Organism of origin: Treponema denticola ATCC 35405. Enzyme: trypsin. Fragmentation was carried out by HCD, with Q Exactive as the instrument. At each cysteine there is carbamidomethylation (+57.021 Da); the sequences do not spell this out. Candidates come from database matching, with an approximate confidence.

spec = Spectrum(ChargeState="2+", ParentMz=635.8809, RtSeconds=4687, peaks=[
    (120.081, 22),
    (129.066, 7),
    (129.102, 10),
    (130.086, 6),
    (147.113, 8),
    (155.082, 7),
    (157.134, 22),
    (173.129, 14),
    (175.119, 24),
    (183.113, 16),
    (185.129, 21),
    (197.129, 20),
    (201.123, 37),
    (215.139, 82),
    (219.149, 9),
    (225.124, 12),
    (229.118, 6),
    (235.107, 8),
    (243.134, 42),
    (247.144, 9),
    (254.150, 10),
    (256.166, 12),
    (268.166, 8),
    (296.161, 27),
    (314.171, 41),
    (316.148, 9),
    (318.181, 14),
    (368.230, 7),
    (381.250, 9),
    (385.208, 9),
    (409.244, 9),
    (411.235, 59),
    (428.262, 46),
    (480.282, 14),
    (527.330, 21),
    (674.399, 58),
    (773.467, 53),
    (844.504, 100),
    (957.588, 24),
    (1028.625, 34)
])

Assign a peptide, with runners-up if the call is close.
EIAIAVFVPGVR - very high, 99%

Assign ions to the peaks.
120.08 [imm. F], 155.08 [int. PG], 157.13 [int. IA-CO], 175.12 [y1], 185.13 [int. IA], 197.13 [int. VP], 215.14 [a2], 219.15 [int. VF-CO], 225.12 [b2-H2O], 243.13 [b2], 247.14 [int. VF], 254.15 [int. VPG], 256.17 [int. AIA], 296.16 [b3-H2O], 314.17 [b3], 318.18 [int. AVF], 409.24 [b4-H2O], 411.24 [y4-NH3], 428.26 [y4], 480.28 [b5-H2O], 527.33 [y5], 674.40 [y6], 773.47 [y7], 844.50 [y8], 957.59 [y9], 1028.63 [y10]